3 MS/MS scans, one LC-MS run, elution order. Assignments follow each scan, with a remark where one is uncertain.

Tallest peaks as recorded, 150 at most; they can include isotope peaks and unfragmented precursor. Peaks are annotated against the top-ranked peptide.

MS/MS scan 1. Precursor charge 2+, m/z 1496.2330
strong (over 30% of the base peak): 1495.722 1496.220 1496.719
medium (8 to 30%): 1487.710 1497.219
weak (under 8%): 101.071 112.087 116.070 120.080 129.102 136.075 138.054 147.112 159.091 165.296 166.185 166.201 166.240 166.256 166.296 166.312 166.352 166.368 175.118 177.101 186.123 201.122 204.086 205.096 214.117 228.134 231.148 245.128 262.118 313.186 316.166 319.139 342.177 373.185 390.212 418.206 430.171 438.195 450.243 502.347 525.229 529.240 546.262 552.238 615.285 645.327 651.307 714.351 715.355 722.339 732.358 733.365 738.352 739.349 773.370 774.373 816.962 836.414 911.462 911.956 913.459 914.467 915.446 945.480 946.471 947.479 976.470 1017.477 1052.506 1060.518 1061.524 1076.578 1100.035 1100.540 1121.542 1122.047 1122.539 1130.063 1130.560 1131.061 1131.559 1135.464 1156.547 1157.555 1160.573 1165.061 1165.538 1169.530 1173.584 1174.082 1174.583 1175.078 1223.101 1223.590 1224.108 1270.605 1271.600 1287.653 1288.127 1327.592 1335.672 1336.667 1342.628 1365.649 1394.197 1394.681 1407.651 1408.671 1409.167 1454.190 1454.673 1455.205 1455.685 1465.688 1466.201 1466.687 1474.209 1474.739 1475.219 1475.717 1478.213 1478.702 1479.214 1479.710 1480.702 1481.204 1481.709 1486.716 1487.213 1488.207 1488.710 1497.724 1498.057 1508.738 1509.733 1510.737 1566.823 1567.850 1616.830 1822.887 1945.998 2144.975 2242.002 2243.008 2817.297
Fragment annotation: 175.118 y1, 773.370 y5, 1173.584 y8, 1287.653 y9, 911.462 y14++, 1130.063 y18++, 1223.101 y20++, 1336.667 y22++, 205.096 b2, 262.118 b3, 319.139 b4, 418.206 b5, 546.262 b6, 645.327 b7, 732.358 b8, 1169.530 b12, 1408.671 b25++, 1156.547 y8-NH3, 1270.605 y9-NH3, 1407.651 y10-NH3, 1121.542 y18-NH3++, 1165.061 y19-NH3++, 529.240 b6-NH3, 714.351 b8-H2O, 1365.649 b14-NH3, 177.101 a2, 390.212 a5, 1486.716 precursor-H2O++, 1487.213 precursor-NH3++, 214.117 internal GGV, 342.177 internal GGVQ, 438.195 internal PPNE, 552.238 internal PPNEN, 651.307 internal PPNENV, 101.071 immonium Q, 112.087 immonium R-NH3, 120.080 immonium F, 159.091 immonium W, 715.355 b8-H2O isotope, 733.365 b8 isotope, 774.373 y5 isotope, 911.956 y14++ isotope, 1122.047 y18-NH3++ isotope, 1130.560 y18++ isotope, 1131.061 y18++ 2nd isotope, 1131.559 y18++ 3rd isotope, 1157.555 y8-NH3 isotope, 1174.583 y8 isotope, 1271.600 y9-NH3 isotope, 1409.167 b25++ isotope, 1487.710 precursor-NH3++ isotope, 1488.207 precursor-NH3++ 2nd isotope, 1488.710 precursor-NH3++ 3rd isotope
Likeliest peptide: GFGGVQVSPPNENVAIHNPFRPWWER at M+1 - 0.90
Chemical formula: C138H196N40O36

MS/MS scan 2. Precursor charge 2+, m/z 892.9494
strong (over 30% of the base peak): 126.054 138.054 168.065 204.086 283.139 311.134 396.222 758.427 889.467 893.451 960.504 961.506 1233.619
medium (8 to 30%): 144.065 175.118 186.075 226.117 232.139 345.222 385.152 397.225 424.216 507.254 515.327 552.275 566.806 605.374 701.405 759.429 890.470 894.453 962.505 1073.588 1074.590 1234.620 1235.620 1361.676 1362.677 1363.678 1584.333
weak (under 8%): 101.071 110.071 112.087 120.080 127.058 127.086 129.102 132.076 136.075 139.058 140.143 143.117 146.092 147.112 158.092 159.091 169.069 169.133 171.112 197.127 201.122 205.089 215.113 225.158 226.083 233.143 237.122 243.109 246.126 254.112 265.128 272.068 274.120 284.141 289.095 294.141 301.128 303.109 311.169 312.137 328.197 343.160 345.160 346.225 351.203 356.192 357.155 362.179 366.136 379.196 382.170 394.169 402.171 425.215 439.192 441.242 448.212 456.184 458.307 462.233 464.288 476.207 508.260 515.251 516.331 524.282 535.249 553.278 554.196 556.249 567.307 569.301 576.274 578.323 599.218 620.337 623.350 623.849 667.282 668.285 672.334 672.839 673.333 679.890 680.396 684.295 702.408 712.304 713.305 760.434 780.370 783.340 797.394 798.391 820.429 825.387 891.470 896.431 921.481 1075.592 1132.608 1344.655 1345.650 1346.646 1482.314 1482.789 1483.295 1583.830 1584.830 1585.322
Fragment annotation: 175.118 y1, 232.139 y2, 345.222 y3, 458.307 y4, 515.327 y5, 701.405 y6, 758.427 y7, 889.467 y8, 960.504 y9, 1073.588 y10, 1233.619 y11, 1361.676 y12, 171.112 b2, 424.216 b5, 552.275 b6, 712.304 b7, 825.387 b8, 896.431 b9, 158.092 y1-NH3, 215.113 y2-NH3, 328.197 y3-NH3, 1344.655 y12-NH3, 535.249 b6-NH3, 143.117 a2, 396.222 a5, 524.282 a6, 797.394 a8, 254.112 internal N[Ammonia-loss]GV, 301.128 internal GWG, 311.134 internal GN[Ammonia-loss]GV, 345.160 internal C[Carbamidomethyl]LA, 382.170 internal N[Ammonia-loss]GVQ, 101.071 immonium Q, 112.087 immonium R-NH3, 159.091 immonium W, 233.143 y2 isotope, 312.137 internal GN[Ammonia-loss]GV isotope, 346.225 y3 isotope, 397.225 a5 isotope, 516.331 y5 isotope, 553.278 b6 isotope, 702.408 y6 isotope, 713.305 b7 isotope, 759.429 y7 isotope, 760.434 y7 2nd isotope, 890.470 y8 isotope, 891.470 y8 2nd isotope, 961.506 y9 isotope, 962.505 y9 2nd isotope, 1074.590 y10 isotope, 1075.592 y10 2nd isotope, 1234.620 y11 isotope, 1235.620 y11 2nd isotope, 1345.650 y12-NH3 isotope, 1346.646 y12-NH3 2nd isotope, 1362.677 y12 isotope, 1363.678 y12 2nd isotope
Likeliest peptide: LGN[Ammonia-loss]GVQC[Carbamidomethyl]LAMGWGLLGR - 0.70; else something else - 0.30

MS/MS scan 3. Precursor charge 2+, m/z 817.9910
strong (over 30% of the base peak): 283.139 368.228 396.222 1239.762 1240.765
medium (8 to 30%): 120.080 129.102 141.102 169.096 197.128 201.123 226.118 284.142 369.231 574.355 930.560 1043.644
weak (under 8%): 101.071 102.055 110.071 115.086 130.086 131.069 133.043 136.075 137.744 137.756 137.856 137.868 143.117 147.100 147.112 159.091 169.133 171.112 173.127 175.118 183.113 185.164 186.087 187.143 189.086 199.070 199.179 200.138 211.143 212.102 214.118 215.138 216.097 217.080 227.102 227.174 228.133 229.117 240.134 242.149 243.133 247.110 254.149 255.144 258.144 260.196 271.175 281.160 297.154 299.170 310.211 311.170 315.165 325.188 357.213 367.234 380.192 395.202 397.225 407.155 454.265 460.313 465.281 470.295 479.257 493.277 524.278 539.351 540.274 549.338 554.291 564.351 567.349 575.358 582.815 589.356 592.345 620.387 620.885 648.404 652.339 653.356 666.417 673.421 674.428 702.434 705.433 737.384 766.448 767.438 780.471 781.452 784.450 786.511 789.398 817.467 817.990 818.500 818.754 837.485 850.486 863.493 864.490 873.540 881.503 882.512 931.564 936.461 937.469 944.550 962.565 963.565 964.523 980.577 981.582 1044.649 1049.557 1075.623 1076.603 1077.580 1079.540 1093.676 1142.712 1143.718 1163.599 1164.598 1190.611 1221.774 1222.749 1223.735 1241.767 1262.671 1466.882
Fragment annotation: 147.112 y1, 260.196 y2, 460.313 y4, 574.355 y5, 673.421 y6, 786.511 y7, 873.540 y8, 930.560 y9, 1043.644 y10, 1142.712 y11, 1239.762 y12, 620.387 y12++, 1466.882 y15, 169.096 b2, 226.118 b3, 283.139 b4, 396.222 b5, 493.277 b6, 592.345 b7, 705.433 b8, 962.565 b11, 129.102 y1-H2O, 130.086 y1-NH3, 1222.749 y12-NH3, 944.550 b11-H2O, 141.102 a2, 255.144 a4, 368.228 a5, 465.281 a6, 564.351 a7, 817.990 precursor++, 143.117 internal GI-CO, 169.133 internal PV-CO, 171.112 internal GI, 173.127 internal SL-CO, 183.113 internal SL-H2O, 186.087 internal AGG, 197.128 internal PV, 201.123 internal SL, 211.143 internal IP, 214.118 internal VN, 216.097 internal NT, 228.133 internal GGI, 240.134 internal LGS-H2O, 258.144 internal LGS, 297.154 internal VNT-H2O, 299.170 internal AGGI, 310.211 internal IPV, 315.165 internal VNT, 325.188 internal GGIP, 357.213 internal VLGS, 367.234 internal GIPV, 454.265 internal PVLGS, 567.349 internal PVLGSL, 284.142 b4 isotope, 369.231 a5 isotope, 397.225 b5 isotope, 575.358 y5 isotope, 620.885 y12++ isotope, 674.428 y6 isotope, 931.564 y9 isotope, 963.565 b11 isotope, 1044.649 y10 isotope, 1143.718 y11 isotope, 1240.765 y12 isotope, 1241.767 y12 2nd isotope
Likeliest peptide: PAGGIPVLGSLVNTVLK - 0.99
Chemical formula: C75H131N19O21 | Error: -5.7 ppm | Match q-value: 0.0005

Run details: Species listed for the study: Mycobacterium tuberculosis and Homo sapiens. Proteomic survey of sputum and blood plasma from people with active tuberculosis, latent tuberculosis and healthy individuals, aiming to find biomarkers that distinguish infection outcomes. Experimental condition: extract: FASP tryptic digest. Protease used: trypsin. Setup: Q Exactive, HCD.